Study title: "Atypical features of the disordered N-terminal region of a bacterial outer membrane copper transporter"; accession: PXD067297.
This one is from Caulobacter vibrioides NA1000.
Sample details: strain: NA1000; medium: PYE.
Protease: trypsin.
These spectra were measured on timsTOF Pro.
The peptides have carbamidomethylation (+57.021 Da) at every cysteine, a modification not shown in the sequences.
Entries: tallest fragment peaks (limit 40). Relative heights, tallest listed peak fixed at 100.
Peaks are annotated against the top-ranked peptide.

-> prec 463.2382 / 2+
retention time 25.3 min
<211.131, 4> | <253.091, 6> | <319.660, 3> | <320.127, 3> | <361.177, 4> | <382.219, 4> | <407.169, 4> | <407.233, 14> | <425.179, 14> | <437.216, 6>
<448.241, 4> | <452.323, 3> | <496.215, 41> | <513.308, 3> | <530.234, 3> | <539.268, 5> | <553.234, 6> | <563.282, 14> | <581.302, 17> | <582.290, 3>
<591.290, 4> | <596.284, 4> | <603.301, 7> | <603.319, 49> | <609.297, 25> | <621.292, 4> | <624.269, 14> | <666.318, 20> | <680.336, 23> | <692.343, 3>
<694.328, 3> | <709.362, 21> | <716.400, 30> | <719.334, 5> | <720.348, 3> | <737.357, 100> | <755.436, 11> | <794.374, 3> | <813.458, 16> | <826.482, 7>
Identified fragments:
| m/z | ion |
|---|---|
| 253.091 | HD internal |
| 407.169 | b4-H2O |
| 425.179 | b4 |
| 437.216 | HDAL internal |
| 496.215 | b5 |
| 581.302 | a6 |
| 591.290 | b6-H2O |
| 609.297 | b6 |
| 680.336 | b7 |
| 709.362 | a8 |
| 737.357 | b8 |
Possible sequences: {"ATHDALAGIG": 0.98}
Modified residues: none; Molecular formula: C39H64N12O14; Theoretical neutral mass: 924.4665 Da; Observed mass: 924.462 Da; Peptide ends: one end was not made by the enzyme; Order not fixed by the main ion series: A1-D4, I9-G10